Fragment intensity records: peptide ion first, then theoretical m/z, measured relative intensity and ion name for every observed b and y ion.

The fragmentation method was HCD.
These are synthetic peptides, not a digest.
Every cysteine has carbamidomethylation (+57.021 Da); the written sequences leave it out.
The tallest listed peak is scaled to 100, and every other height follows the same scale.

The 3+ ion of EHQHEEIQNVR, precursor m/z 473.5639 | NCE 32
175.119	28	y1
258.648	3	y4^2+
266.617	8	b4^2+
267.109	18	b2
274.187	12	y2
315.190	4	y5^2+
331.138	18	b5^2+
388.230	58	y3
395.167	14	b3
395.659	17	b6^2+
452.201	2	b7^2+
512.762	7	y8^2+
516.289	100	y4
532.226	8	b4
576.791	1	y9^2+
629.373	40	y5
645.321	3	y10^2+
661.269	8	b5
758.416	24	y6
790.311	14	b6
887.458	13	y7
903.396	3	b7
1024.517	2	y8

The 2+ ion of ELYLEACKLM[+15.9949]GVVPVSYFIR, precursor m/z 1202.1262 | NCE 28
175.119	12	y1
243.134	3	b2
406.197	13	b3
435.271	4	y3
648.324	6	b5
685.367	18	y5
719.361	6	b6
784.435	4	y6
878.468	15	y15^2+
879.392	4	b7
881.488	100	y7
942.989	5	y16^2+
980.556	37	y8
999.531	14	y17^2+
1007.487	4	b8
1081.063	11	y18^2+
1120.571	16	b9
1136.646	26	y10
1267.606	10	b10
1283.682	18	y11
1396.766	11	y12
1522.764	19	b13

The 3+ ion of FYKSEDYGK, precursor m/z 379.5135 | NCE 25
147.113	8	y1
204.134	19	y2
311.139	3	b2
328.158	2	b5^2+
367.198	39	y3
385.671	5	b6^2+
413.701	47	y7^2+
482.225	15	y4
495.232	100	y8^2+
611.267	7	y5
698.299	89	y6
770.336	6	b6
826.394	10	y7

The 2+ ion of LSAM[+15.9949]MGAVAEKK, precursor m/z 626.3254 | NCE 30
147.113	44	y1
201.123	28	b2
272.160	16	b3
275.208	40	y2
404.250	9	y3
417.231	3	y8^2+
419.196	23	b4
475.287	26	y4
490.749	45	y9^2+
526.267	82	y10^2+
569.783	98	y11^2+
574.356	19	y5
645.393	16	y6
702.414	100	y7
777.363	4	b8
833.455	95	y8
848.400	3	b9
980.490	28	y9
1051.527	26	y10
1138.559	19	y11

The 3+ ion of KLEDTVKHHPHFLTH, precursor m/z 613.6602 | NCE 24
156.077	100	y1
242.186	8	b2
257.124	26	y2
370.208	7	y3
371.229	8	b3
376.198	23	y6^2+
444.727	26	y7^2+
476.267	3	b8^2+
486.256	15	b4
513.257	19	y8^2+
517.277	8	y4
544.796	84	b9^2+
577.304	4	y9^2+
593.322	9	b10^2+
626.839	3	y10^2+
654.336	7	y5
661.852	10	b11^2+
677.362	22	y11^2+
686.372	5	b6
734.876	20	y12^2+
735.386	21	b12^2+
751.389	65	y6
791.928	27	b13^2+
799.397	55	y13^2+
814.467	10	b7
842.452	55	b14^2+
855.939	63	y14^2+
888.448	6	y7
951.526	6	b8
1088.585	9	b9

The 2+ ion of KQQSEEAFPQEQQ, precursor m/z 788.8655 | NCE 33
147.076	53	y1
257.161	6	b2
275.135	22	y2
385.219	9	b3
401.190	2	b7^2+
404.178	9	y3
472.251	3	b4
523.251	1	b9^2+
587.280	2	b10^2+
601.294	8	b5
629.289	100	y5
651.802	3	b11^2+
730.337	12	b6
776.357	12	y6
801.374	28	b7
948.442	81	b8
1045.495	2	b9
1173.553	7	b10
1302.596	7	b11

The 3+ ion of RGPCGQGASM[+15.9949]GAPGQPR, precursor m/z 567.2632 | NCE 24
272.172	5	y2
277.656	21	y5^2+
313.174	2	y6^2+
357.161	2	b7^2+
392.680	4	b8^2+
415.203	4	y8^2+
436.196	3	b9^2+
457.252	2	y4
458.719	8	y9^2+
471.213	3	b4
509.713	7	b10^2+
522.748	2	y11^2+
528.235	2	b5
538.224	37	b11^2+
554.305	100	y5
573.743	29	b12^2+
625.342	4	y6
656.293	5	b6
682.363	21	y7
713.315	5	b7
714.809	2	b15^2+
784.352	16	b8
829.398	4	y8
871.384	8	b9
916.431	4	y9
1018.419	2	b10
1075.441	3	b11
1146.478	8	b12

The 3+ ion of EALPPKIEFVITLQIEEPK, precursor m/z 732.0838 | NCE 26
147.113	7	y1
201.087	25	b2
244.166	61	y2
314.171	22	b3
372.200	6	y6^2+
373.208	28	y3
428.742	7	y7^2+
479.266	13	y8^2+
502.251	25	y4
513.287	16	b9^2+
535.808	16	y9^2+
562.821	34	b10^2+
615.335	48	y5
619.363	13	b11^2+
669.887	36	b12^2+
743.393	81	y6
790.458	10	b14^2+
847.000	7	b15^2+
856.477	54	y7
878.498	12	b8
892.514	3	y15^2+
941.040	60	y16^2+
957.525	100	y8
997.582	10	y17^2+
1025.567	49	b9
1070.609	42	y9
1124.635	54	b10
1169.678	4	y10
1237.719	16	b11
1338.767	3	b12
1451.851	1	b13

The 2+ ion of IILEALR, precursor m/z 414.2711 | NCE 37
175.119	37	y1
227.175	16	b2
288.203	4	y2
359.240	31	y3
488.283	27	y4
601.367	100	y5
714.451	21	y6

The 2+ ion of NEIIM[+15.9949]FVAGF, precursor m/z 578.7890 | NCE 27
166.086	100	y1
223.108	70	y2
244.093	14	b2
294.145	22	y3
357.177	13	b3
470.261	10	b4
540.282	4	y5
617.296	12	b5
764.365	23	b6
863.433	15	b7
934.470	12	b8
991.492	10	b9

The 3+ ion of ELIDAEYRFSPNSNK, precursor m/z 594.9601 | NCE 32
147.113	11	y1
243.134	13	b2
261.156	8	y2
348.188	6	y3
462.231	2	y4
475.246	2	y8^2+
556.778	19	y9^2+
559.283	10	y5
612.798	2	b10^2+
621.299	14	y10^2+
646.315	3	y6
656.818	42	y11^2+
714.331	100	y12^2+
761.862	3	b13^2+
770.873	45	y13^2+
793.384	2	y7
827.415	3	y14^2+
949.485	4	y8
1112.548	2	y9

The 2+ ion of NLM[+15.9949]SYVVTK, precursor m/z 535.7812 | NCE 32
147.113	26	y1
228.134	41	b2
248.160	65	y2
347.229	55	y3
375.170	14	b3
422.218	7	y7^2+
446.297	27	y4
462.202	2	b4
478.760	14	y8^2+
609.361	22	y5
625.265	2	b5
696.393	100	y6
724.333	3	b6
843.428	80	y7
956.512	2	y8

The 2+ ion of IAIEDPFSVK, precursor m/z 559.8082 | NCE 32
147.113	5	y1
185.128	72	b2
246.181	3	y2
298.213	6	b3
333.213	12	y3
467.748	6	y8^2+
480.282	3	y4
577.334	100	y5
692.361	37	y6
821.404	63	y7
934.488	67	y8
1005.525	47	y9

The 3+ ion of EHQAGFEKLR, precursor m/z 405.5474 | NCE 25
175.119	24	y1
208.653	14	y3^2+
262.117	2	b5^2+
267.109	44	b2
273.174	8	y4^2+
288.203	53	y2
346.708	22	y5^2+
375.219	49	y6^2+
395.167	12	b3
410.737	100	y7^2+
416.298	85	y3
474.767	75	y8^2+
520.762	2	b9^2+
523.226	19	b5
543.296	15	y9^2+
545.341	66	y4
670.294	12	b6
692.409	8	y5
749.430	19	y6
799.337	3	b7
820.468	5	y7